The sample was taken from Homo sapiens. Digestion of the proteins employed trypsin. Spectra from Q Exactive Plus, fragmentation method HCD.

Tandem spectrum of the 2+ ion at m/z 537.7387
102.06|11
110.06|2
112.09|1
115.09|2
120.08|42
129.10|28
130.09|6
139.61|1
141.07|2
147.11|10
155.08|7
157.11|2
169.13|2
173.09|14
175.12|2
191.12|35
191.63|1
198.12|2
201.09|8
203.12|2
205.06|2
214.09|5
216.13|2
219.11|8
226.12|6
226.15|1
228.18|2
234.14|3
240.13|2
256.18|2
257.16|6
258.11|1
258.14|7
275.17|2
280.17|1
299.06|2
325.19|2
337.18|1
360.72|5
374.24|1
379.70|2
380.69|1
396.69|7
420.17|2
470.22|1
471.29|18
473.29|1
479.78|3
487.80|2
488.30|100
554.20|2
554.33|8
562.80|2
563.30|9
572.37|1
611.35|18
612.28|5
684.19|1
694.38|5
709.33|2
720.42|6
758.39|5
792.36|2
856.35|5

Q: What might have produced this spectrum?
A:
  AFM(+15.99)GT(+79.97)PVQK | confident, 99%

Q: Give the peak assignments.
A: imm. F at 120.08, y1-H2O+ at 129.10, y1-NH3+ at 130.09, y1+ at 147.11, a2+ at 191.12, b2+ at 219.11, y2-H2O+ at 257.16, y2-NH3+ at 258.14, y2+ at 275.17, PVQ internal at 325.19, y3+ at 374.24, y7-H3PO4++ at 379.70, y7-NH3++ at 420.17, y4+ at 471.29, y5-H3PO4+ at 554.33, y6-H3PO4+ at 611.35, y6+ at 709.33, y7-H3PO4+ at 758.39, y7+ at 856.35

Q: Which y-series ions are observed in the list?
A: y1, y2, y3, y4, y6 and y7.

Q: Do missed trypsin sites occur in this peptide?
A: Count: 0.

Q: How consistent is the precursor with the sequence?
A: Expected m/z 537.7381; deviation +1.1 ppm.